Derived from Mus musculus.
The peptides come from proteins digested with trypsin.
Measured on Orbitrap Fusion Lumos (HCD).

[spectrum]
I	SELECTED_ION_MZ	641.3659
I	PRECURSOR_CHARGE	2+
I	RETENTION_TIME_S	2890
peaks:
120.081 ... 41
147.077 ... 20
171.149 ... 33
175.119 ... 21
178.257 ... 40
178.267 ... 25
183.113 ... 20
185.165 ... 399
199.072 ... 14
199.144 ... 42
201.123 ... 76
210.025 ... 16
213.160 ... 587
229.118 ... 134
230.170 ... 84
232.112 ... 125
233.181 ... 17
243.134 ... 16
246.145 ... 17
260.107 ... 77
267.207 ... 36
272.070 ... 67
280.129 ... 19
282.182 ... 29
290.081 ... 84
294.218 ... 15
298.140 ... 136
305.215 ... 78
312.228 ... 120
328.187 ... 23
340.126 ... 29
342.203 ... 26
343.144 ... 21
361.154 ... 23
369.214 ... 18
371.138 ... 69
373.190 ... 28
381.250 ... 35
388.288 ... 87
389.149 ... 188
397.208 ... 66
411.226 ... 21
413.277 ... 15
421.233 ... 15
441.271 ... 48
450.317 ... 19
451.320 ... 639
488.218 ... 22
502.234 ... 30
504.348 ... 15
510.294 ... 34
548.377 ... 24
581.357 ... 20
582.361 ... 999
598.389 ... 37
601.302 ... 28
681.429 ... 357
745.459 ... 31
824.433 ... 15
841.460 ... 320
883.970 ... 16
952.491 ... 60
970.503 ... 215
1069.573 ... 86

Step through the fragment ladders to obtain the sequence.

The neutral mass of the precursor (m/z 641.3659, 2+) is 1280.717 Da.

The y series is read from the C-terminus and starts from water plus a proton (19.018):
y1 451.320: +432.302 = K(+304.21)
y2 582.361: +131.041 = M
y3 681.429: +99.068 = V
y4 841.460: +160.031 = C(+57.02)
y5 970.503: +129.043 = E
y6 1069.573: +99.070 = V
Whole peptide (MH+) minus the last y ion: 212.15 = a gap that could be L/I + V

b ions: N-terminus first, starting mass one proton (1.007):
b2 213.160: +212.153 = a gap that could be L/I + V
b3 312.228: +99.068 = V
b4 441.271: +129.043 = E
b5 601.302: +160.031 = C(+57.02)
Remaining mass between the last b ion and MH+ - H2O: 662.41 = a gap of unknown composition

Putting the steps together: <gap 212.153>VEC[Carbamidomethyl]VMK[TMTpro]. This is not a full sequence.

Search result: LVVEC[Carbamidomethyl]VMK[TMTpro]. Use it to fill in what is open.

Gap 212.153 -> LV (212.152)
The peptide's calculated mass is 1280.716 Da.

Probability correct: 99%
Ions assigned: y1 at 451.320, y2 at 582.361, y3 at 681.429, y4 at 841.460, y4^2 at 421.233, y5 at 970.503, y6 at 1069.573, b2 at 213.160, b3 at 312.228, b4 at 441.271, b5 at 601.302, y4-NH3 at 824.433, y5-H2O at 952.491, b3-H2O at 294.218, a2 at 185.165, a4 at 413.277, int(VV-CO) at 171.149, int(VV) at 199.144, int(VE-CO) at 201.123, int(VE) at 229.118, int(C[Carbamidomethyl]V-CO) at 232.112, int(C[Carbamidomethyl]V) at 260.107, int(EC[Carbamidomethyl]-H2O) at 272.070, int(EC[Carbamidomethyl]) at 290.081, int(VVE) at 328.187, int(VEC[Carbamidomethyl]-H2O) at 371.138, int(VEC[Carbamidomethyl]) at 389.149, int(VVEC[Carbamidomethyl]) at 488.218, whole tag at 305.215